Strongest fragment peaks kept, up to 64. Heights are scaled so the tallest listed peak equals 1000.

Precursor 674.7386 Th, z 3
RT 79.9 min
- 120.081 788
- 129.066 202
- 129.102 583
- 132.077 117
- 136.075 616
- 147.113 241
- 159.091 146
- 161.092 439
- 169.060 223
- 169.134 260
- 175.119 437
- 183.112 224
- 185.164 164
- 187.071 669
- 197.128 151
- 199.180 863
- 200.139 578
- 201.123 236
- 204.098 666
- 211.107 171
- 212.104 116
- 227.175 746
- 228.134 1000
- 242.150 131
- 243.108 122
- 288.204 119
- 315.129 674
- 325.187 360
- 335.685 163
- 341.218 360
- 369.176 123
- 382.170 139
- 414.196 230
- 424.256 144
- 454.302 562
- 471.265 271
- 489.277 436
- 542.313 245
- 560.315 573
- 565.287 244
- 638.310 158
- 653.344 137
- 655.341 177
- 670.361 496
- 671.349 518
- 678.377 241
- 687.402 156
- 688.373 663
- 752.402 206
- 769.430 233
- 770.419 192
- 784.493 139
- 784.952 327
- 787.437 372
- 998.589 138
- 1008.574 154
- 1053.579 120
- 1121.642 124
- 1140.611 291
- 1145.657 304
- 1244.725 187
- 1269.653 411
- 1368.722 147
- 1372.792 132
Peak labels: {"147.113": "y1 +K", "784.493": "y7", "998.589": "y9 +DV", "1145.657": "y10 +F", "1244.725": "y11 +V", "1372.792": "y12 +Q", "227.175": "b2 +IL", "454.302": "b4 +LN", "784.952": "b14^2", "129.102": "y1-H2O", "678.377": "y12-NH3^2", "1121.642": "b10-H2O", "199.180": "a2", "325.187": "int LNP", "341.218": "int LLN", "424.256": "int LNPV", "120.081": "imm(F)"}
Suggested sequence: ILLNPVQVFDVTKTPPIK (0.99)
Modified residues: none; Error: +0.7 ppm; Explained intensity: 30%; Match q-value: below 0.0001; Protein match: Diacylglycerol kinase epsilon (DGKE, P52429); Taxon: Homo sapiens; Stretches of unproven order: L3-N4, P5-V6, D10-V11, T12-T14, P15-I17

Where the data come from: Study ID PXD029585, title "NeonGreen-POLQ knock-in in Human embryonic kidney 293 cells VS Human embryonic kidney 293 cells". Origin (species): Homo sapiens. Experimental condition: strain: HEK-293T; material: nuclear extract; extract: mNeonGreen-Trap immunoprecipitation. The sample was digested using trypsin. Spectra from Orbitrap Exploris 480, fragmentation method HCD.